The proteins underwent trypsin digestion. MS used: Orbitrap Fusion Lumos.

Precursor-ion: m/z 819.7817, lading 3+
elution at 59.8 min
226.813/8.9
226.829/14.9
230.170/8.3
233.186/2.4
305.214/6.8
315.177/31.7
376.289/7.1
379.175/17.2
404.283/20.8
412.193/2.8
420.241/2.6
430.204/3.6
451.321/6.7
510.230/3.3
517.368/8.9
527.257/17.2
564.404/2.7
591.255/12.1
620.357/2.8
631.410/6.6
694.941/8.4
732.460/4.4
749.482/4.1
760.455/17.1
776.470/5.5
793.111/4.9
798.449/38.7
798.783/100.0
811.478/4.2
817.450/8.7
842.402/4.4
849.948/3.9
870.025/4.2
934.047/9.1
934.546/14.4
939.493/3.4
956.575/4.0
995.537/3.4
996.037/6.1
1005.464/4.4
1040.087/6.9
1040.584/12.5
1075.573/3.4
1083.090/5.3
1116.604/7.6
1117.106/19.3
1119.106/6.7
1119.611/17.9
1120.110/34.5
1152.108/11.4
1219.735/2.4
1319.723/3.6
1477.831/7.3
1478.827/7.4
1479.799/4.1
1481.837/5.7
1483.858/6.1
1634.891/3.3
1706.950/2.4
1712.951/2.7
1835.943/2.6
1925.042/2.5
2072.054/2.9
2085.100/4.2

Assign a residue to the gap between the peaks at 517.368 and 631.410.
Difference 114.042, in line with asparagine (N) (residue mass 114.043).

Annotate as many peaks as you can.
whole tag (305.21) | y3-CH4SO (315.18) | a1 (376.29) | y3 (379.18) | b1 (404.28) | y4-CH4SO (430.20) | b2 (517.37) | y5-CH4SO (527.26) | y5 (591.26) | b3 (631.41) | b7++ (694.94) | a4 (732.46) | b4 (760.46) | b8++ (776.47) | precursor-CH4SO+++ (798.45) | precursor-CH4SO+++ isotope (798.78) | b9-NH3++ (811.48) | y8-CH4SO (842.40) | b11++ (934.05) | b11++ isotope (934.55) | b6 (956.58) | y9-CH4SO (1005.46) | b13++ (1040.09) | b13++ isotope (1040.58)

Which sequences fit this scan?
#1 (tmtpro)-VINEPVK(tmtpro)YSVEPN(deam)GM(ox)R, confident

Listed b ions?
b1, b2, b3, b4, b6, b7, b8, b11 and b13.

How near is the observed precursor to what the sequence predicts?
The deviation from the calculated m/z of 819.7816 is +0.1 ppm.

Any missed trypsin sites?
1, namely after K7.